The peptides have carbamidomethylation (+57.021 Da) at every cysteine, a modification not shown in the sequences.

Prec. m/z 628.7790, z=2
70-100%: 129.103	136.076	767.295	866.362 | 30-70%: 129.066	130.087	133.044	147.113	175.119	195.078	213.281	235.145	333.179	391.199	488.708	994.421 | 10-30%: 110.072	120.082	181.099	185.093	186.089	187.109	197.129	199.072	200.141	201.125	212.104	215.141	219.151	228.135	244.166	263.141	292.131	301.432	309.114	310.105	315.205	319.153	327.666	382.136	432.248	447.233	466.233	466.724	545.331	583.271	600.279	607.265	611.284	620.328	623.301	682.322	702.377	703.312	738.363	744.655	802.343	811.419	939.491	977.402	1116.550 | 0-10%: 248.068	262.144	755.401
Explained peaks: y1 +R 175.119; y4 +SAN 447.233; y5 +C 607.265; y6 +C 767.295; y7 +V 866.362; y8 +Q 994.421; b2 +VY 263.141; b3 +Q 391.199; y8-NH3 977.402; y8-H2O²⁺ 488.708; a2 235.145; immonium C(cam) 133.044; immonium Y 136.076
Best candidate: VYQVCCSANR (0.99)
PTMs: only the fixed ones
Mass error: -0.3 ppm
Bonds covered: 6 of 9
Protein match: Probable E3 ubiquitin-protein ligase HERC4 (herc56.1, A0AB32TSH0)
Observed mass: 1255.543 Da
Residues the ladder does not order: V1-Y2, S7-N9

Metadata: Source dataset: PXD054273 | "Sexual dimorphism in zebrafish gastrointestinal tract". Organism: Danio rerio. Sample conditions: material: gastrointestinal tract. Cleaved with trypsin. MS/MS on Q Exactive HF, fragmentation by HCD.